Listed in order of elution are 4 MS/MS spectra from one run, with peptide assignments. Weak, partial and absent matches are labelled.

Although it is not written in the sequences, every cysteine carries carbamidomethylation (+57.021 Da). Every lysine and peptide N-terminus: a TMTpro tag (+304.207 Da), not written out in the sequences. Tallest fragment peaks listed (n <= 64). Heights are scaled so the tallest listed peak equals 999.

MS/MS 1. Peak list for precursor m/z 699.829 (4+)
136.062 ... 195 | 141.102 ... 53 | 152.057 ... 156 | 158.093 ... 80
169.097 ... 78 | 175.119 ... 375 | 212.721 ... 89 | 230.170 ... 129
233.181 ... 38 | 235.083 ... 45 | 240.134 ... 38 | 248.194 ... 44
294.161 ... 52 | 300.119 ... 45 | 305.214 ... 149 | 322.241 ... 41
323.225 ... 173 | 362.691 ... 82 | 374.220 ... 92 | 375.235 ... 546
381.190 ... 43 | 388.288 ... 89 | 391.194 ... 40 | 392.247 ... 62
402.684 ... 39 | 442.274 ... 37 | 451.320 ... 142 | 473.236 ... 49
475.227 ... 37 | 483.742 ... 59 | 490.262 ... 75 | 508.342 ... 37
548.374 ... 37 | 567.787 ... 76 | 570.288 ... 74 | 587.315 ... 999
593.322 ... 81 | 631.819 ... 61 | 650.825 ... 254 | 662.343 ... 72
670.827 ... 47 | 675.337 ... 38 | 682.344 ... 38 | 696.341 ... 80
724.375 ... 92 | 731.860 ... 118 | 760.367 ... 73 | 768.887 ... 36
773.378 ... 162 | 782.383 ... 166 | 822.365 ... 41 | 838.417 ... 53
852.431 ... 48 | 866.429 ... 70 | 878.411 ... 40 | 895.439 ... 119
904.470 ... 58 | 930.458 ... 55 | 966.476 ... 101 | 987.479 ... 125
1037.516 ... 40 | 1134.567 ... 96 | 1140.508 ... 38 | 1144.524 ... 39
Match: SS[+79.9663]DSLESRDEATPAAGNHPDSLR
How sure: 50%
Other contenders: SSDS[+79.9663]LESRDEATPAAGNHPDSLR (15%); SSDSLESRDEAT[+79.9663]PAAGNHPDSLR (15%)
Neutral mass: 2795.287 Da
Fragment annotation for the first candidate:
136.062 ... 195 unassigned | 141.102 ... 53 int PA-CO | 152.057 ... 156 unassigned | 158.093 ... 80 y1-NH3
169.097 ... 78 int PA | 175.119 ... 375 y1 | 212.721 ... 89 unassigned | 230.170 ... 129 unassigned
233.181 ... 38 unassigned | 235.083 ... 45 unassigned | 240.134 ... 38 int PAA | 248.194 ... 44 unassigned
294.161 ... 52 y5++ | 300.119 ... 45 int PDS | 305.214 ... 149 whole tag | 322.241 ... 41 unassigned
323.225 ... 173 unassigned | 362.691 ... 82 y6++ | 374.220 ... 92 unassigned | 375.235 ... 546 y3
381.190 ... 43 unassigned | 388.288 ... 89 unassigned | 391.194 ... 40 unassigned | 392.247 ... 62 b1
402.684 ... 39 unassigned | 442.274 ... 37 unassigned | 451.320 ... 142 unassigned | 473.236 ... 49 y4-NH3
475.227 ... 37 y9-NH3++ | 483.742 ... 59 y9++ | 490.262 ... 75 y4 | 508.342 ... 37 unassigned
548.374 ... 37 unassigned | 567.787 ... 76 y11++ | 570.288 ... 74 y5-NH3 | 587.315 ... 999 y5
593.322 ... 81 unassigned | 631.819 ... 61 unassigned | 650.825 ... 254 unassigned | 662.343 ... 72 unassigned
670.827 ... 47 unassigned | 675.337 ... 38 precursor-H3PO4++++ | 682.344 ... 38 unassigned | 696.341 ... 80 unassigned
724.375 ... 92 y6 | 731.860 ... 118 unassigned | 760.367 ... 73 unassigned | 768.887 ... 36 unassigned
773.378 ... 162 unassigned | 782.383 ... 166 unassigned | 822.365 ... 41 unassigned | 838.417 ... 53 y7
852.431 ... 48 unassigned | 866.429 ... 70 unassigned | 878.411 ... 40 y8-NH3 | 895.439 ... 119 y8
904.470 ... 58 unassigned | 930.458 ... 55 unassigned | 966.476 ... 101 y9 | 987.479 ... 125 unassigned
1037.516 ... 40 y10 | 1134.567 ... 96 y11 | 1140.508 ... 38 unassigned | 1144.524 ... 39 unassigned

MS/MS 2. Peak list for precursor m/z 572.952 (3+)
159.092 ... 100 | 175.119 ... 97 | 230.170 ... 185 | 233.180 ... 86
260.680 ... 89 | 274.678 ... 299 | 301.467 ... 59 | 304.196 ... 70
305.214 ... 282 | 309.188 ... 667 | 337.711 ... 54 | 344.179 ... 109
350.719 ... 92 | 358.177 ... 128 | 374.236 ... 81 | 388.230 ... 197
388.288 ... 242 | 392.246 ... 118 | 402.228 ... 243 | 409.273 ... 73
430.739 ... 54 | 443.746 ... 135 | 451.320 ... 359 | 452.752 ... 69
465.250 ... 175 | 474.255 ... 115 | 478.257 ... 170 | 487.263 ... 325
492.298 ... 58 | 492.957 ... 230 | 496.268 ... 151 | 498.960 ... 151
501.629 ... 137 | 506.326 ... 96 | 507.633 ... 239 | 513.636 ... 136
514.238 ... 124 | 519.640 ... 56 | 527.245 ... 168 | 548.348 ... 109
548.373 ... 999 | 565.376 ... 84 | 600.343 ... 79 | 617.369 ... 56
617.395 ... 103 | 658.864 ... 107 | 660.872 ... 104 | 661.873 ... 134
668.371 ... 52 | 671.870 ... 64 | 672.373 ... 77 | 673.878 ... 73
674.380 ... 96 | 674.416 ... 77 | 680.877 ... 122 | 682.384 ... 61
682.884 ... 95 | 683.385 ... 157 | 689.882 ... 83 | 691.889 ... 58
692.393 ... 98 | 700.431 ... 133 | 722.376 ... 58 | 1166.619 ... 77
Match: SRS[+79.9663]WTS[+79.9663]PK
How sure: 98%
Other contenders: -
Explained intensity: 38%
Backbone bonds with an ion: 5 of 7
Neutral mass: 1715.834 Da
Fragment annotation:
159.092 ... 100 immonium W | 175.119 ... 97 unassigned | 230.170 ... 185 unassigned | 233.180 ... 86 unassigned
260.680 ... 89 unassigned | 274.678 ... 299 b2++ | 301.467 ... 59 unassigned | 304.196 ... 70 unassigned
305.214 ... 282 whole tag | 309.188 ... 667 b3-H3PO4++ | 337.711 ... 54 unassigned | 344.179 ... 109 unassigned
350.719 ... 92 unassigned | 358.177 ... 128 b3++ | 374.236 ... 81 unassigned | 388.230 ... 197 unassigned
388.288 ... 242 unassigned | 392.246 ... 118 b1 | 402.228 ... 243 b4-H3PO4++ | 409.273 ... 73 unassigned
430.739 ... 54 unassigned | 443.746 ... 135 unassigned | 451.320 ... 359 y1 | 452.752 ... 69 b5-H3PO4++
465.250 ... 175 unassigned | 474.255 ... 115 unassigned | 478.257 ... 170 unassigned | 487.263 ... 325 unassigned
492.298 ... 58 unassigned | 492.957 ... 230 unassigned | 496.268 ... 151 unassigned | 498.960 ... 151 unassigned
501.629 ... 137 unassigned | 506.326 ... 96 unassigned | 507.633 ... 239 unassigned | 513.636 ... 136 unassigned
514.238 ... 124 unassigned | 519.640 ... 56 unassigned | 527.245 ... 168 unassigned | 548.348 ... 109 b2
548.373 ... 999 y2 | 565.376 ... 84 unassigned | 600.343 ... 79 unassigned | 617.369 ... 56 b3-H3PO4
617.395 ... 103 y3-H3PO4 | 658.864 ... 107 unassigned | 660.872 ... 104 unassigned | 661.873 ... 134 unassigned
668.371 ... 52 unassigned | 671.870 ... 64 unassigned | 672.373 ... 77 unassigned | 673.878 ... 73 unassigned
674.380 ... 96 unassigned | 674.416 ... 77 unassigned | 680.877 ... 122 unassigned | 682.384 ... 61 unassigned
682.884 ... 95 unassigned | 683.385 ... 157 unassigned | 689.882 ... 83 unassigned | 691.889 ... 58 unassigned
692.393 ... 98 unassigned | 700.431 ... 133 unassigned | 722.376 ... 58 unassigned | 1166.619 ... 77 unassigned

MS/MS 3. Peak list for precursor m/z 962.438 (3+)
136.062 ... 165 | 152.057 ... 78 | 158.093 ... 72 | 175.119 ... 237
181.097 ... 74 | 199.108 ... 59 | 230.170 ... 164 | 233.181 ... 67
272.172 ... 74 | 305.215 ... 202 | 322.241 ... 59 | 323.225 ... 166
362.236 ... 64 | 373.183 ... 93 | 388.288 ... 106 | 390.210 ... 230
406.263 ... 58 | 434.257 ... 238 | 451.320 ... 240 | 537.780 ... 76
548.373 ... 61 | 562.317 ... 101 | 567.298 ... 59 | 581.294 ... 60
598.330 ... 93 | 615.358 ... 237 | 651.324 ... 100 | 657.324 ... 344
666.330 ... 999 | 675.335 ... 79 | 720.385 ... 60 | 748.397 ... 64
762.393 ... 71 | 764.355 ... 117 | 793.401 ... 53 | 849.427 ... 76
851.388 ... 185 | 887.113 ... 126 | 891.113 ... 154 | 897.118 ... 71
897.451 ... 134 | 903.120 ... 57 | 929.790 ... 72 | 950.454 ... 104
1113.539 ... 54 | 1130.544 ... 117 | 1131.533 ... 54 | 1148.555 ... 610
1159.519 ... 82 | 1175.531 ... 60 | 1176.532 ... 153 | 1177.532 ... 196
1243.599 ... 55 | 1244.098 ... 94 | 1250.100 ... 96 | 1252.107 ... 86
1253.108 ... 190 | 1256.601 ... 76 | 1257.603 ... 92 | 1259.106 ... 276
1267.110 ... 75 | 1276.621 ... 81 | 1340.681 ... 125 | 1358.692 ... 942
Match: EQGTES[+79.9663]RSST[+79.9663]PLPTVSSSAENTR
How sure: 65%
Other contenders: EQGTES[+79.9663]RSS[+79.9663]TPLPTVSSSAENTR (20%); EQGTESRS[+79.9663]ST[+79.9663]PLPTVSSSAENTR (5%)
Neutral mass: 2884.292 Da
Fragment annotation for the first candidate:
136.062 ... 165 unassigned | 152.057 ... 78 unassigned | 158.093 ... 72 y1-NH3 | 175.119 ... 237 y1
181.097 ... 74 int PT-H2O | 199.108 ... 59 int PT | 230.170 ... 164 unassigned | 233.181 ... 67 unassigned
272.172 ... 74 unassigned | 305.215 ... 202 whole tag | 322.241 ... 59 unassigned | 323.225 ... 166 unassigned
362.236 ... 64 unassigned | 373.183 ... 93 y3-NH3 | 388.288 ... 106 unassigned | 390.210 ... 230 y3
406.263 ... 58 a1 | 434.257 ... 238 b1 | 451.320 ... 240 unassigned | 537.780 ... 76 b7-H3PO4++
548.373 ... 61 unassigned | 562.317 ... 101 b2 | 567.298 ... 59 unassigned | 581.294 ... 60 b8-H3PO4++
598.330 ... 93 unassigned | 615.358 ... 237 unassigned | 651.324 ... 100 unassigned | 657.324 ... 344 unassigned
666.330 ... 999 unassigned | 675.335 ... 79 unassigned | 720.385 ... 60 b4 | 748.397 ... 64 unassigned
762.393 ... 71 unassigned | 764.355 ... 117 y7 | 793.401 ... 53 unassigned | 849.427 ... 76 b5
851.388 ... 185 y8 | 887.113 ... 126 unassigned | 891.113 ... 154 unassigned | 897.118 ... 71 unassigned
897.451 ... 134 unassigned | 903.120 ... 57 unassigned | 929.790 ... 72 unassigned | 950.454 ... 104 y9
1113.539 ... 54 unassigned | 1130.544 ... 117 y11-H2O | 1131.533 ... 54 y11-NH3 | 1148.555 ... 610 y11
1159.519 ... 82 unassigned | 1175.531 ... 60 unassigned | 1176.532 ... 153 unassigned | 1177.532 ... 196 y22-H3PO4++
1243.599 ... 55 unassigned | 1244.098 ... 94 unassigned | 1250.100 ... 96 unassigned | 1252.107 ... 86 unassigned
1253.108 ... 190 unassigned | 1256.601 ... 76 unassigned | 1257.603 ... 92 unassigned | 1259.106 ... 276 unassigned
1267.110 ... 75 unassigned | 1276.621 ... 81 unassigned | 1340.681 ... 125 y13-H2O | 1358.692 ... 942 y13

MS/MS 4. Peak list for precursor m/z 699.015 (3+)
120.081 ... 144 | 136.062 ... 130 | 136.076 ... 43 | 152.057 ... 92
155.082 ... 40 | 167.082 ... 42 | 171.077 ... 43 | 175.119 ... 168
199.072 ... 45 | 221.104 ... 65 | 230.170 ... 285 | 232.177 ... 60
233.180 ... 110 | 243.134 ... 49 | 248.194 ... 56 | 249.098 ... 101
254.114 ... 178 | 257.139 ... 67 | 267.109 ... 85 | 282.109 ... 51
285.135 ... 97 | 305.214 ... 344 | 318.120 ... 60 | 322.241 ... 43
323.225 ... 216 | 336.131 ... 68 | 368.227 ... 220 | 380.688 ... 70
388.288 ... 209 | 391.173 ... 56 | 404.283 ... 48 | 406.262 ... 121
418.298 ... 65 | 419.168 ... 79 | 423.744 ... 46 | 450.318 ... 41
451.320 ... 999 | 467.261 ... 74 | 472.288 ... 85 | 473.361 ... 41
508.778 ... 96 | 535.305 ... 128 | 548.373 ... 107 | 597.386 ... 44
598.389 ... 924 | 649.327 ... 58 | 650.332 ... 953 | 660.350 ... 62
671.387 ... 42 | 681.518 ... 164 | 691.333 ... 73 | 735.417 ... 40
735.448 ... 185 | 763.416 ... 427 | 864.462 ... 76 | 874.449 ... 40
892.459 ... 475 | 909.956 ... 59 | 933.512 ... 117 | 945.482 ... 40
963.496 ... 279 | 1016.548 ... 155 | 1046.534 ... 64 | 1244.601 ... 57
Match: TEDLEATS[+79.9663]EHFK
How sure: 95%
Other contenders: TEDLEAT[+79.9663]SEHFK (5%)
Explained intensity: 64%
Backbone bonds with an ion: 9 of 11
Neutral mass: 2094.023 Da
Fragment annotation for the first candidate:
120.081 ... 144 immonium F | 136.062 ... 130 unassigned | 136.076 ... 43 unassigned | 152.057 ... 92 unassigned
155.082 ... 40 unassigned | 167.082 ... 42 unassigned | 171.077 ... 43 unassigned | 175.119 ... 168 unassigned
199.072 ... 45 unassigned | 221.104 ... 65 unassigned | 230.170 ... 285 unassigned | 232.177 ... 60 unassigned
233.180 ... 110 unassigned | 243.134 ... 49 int LE | 248.194 ... 56 unassigned | 249.098 ... 101 int EH-H2O
254.114 ... 178 unassigned | 257.139 ... 67 int HF-CO | 267.109 ... 85 int EH | 282.109 ... 51 unassigned
285.135 ... 97 int HF | 305.214 ... 344 whole tag | 318.120 ... 60 unassigned | 322.241 ... 43 unassigned
323.225 ... 216 unassigned | 336.131 ... 68 unassigned | 368.227 ... 220 y3++ | 380.688 ... 70 unassigned
388.288 ... 209 unassigned | 391.173 ... 56 unassigned | 404.283 ... 48 unassigned | 406.262 ... 121 b1
418.298 ... 65 unassigned | 419.168 ... 79 unassigned | 423.744 ... 46 y4-H2O++ | 450.318 ... 41 unassigned
451.320 ... 999 y1 | 467.261 ... 74 y5-H3PO4++ | 472.288 ... 85 unassigned | 473.361 ... 41 unassigned
508.778 ... 96 unassigned | 535.305 ... 128 b2 | 548.373 ... 107 unassigned | 597.386 ... 44 unassigned
598.389 ... 924 y2 | 649.327 ... 58 unassigned | 650.332 ... 953 b3 | 660.350 ... 62 unassigned
671.387 ... 42 unassigned | 681.518 ... 164 unassigned | 691.333 ... 73 unassigned | 735.417 ... 40 a4
735.448 ... 185 y3 | 763.416 ... 427 b4 | 864.462 ... 76 a5 | 874.449 ... 40 b5-H2O
892.459 ... 475 b5 | 909.956 ... 59 unassigned | 933.512 ... 117 y5-H3PO4 | 945.482 ... 40 b6-H2O
963.496 ... 279 b6 | 1016.548 ... 155 unassigned | 1046.534 ... 64 b7-H2O | 1244.601 ... 57 unassigned

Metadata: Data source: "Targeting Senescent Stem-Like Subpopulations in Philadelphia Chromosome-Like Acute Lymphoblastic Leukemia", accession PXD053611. The biological material was derived from Mus musculus. The peptides result from digestion with trypsin. Acquisition details: instrument Q Exactive HF, fragmentation HCD.